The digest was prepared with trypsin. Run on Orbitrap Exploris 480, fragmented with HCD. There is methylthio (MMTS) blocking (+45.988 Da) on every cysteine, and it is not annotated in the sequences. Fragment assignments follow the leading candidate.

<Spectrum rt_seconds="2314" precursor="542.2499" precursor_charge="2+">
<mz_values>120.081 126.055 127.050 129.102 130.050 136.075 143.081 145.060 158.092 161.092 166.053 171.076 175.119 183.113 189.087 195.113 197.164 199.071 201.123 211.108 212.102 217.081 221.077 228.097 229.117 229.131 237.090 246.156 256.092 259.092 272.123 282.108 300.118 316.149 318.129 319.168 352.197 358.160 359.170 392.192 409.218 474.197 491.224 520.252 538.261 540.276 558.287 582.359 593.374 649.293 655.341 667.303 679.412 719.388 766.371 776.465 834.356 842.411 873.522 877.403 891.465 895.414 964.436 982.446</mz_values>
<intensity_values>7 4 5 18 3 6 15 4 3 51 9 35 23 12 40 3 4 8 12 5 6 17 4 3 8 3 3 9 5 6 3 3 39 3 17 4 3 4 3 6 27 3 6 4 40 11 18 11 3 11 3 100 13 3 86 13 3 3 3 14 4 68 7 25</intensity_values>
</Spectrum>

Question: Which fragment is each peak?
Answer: 175.119 = y1+ +R; 246.156 = y2+ +A; 409.218 = y3+ +Y; 538.261 = y4+ +E; 667.303 = y5+ +E; 766.371 = y6+ +V; 895.414 = y7+ +E; 982.446 = y8+ +S; 189.087 = b2+ +TS; 318.129 = b3+ +E; 158.092 = y1-NH3+; 229.131 = y2-NH3+; 392.192 = y3-NH3+; 520.252 = y4-H2O+; 649.293 = y5-H2O+; 877.403 = y7-H2O+; 964.436 = y8-H2O+; 171.076 = b2-H2O+; 300.118 = b3-H2O+; 161.092 = a2+; 199.071 = int(SE-H2O); 201.123 = int(EV-CO); 211.108 = int(EV-H2O); 217.081 = int(SE); 229.117 = int(EV); 259.092 = int(EE); 316.149 = int(SEV); 358.160 = int(EVE); 136.075 = Imm-Y

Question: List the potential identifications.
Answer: TSEVEEYAR (prob. 99%)
Apparently also in the isolation window: KQEATPPPPPPPVAAK, charge 3, m/z 542.30; its peaks: 558.287 = b5+; 582.359 = y6+; 655.341 = b6+; 679.412 = y7+; 776.465 = y8+; 873.522 = y9+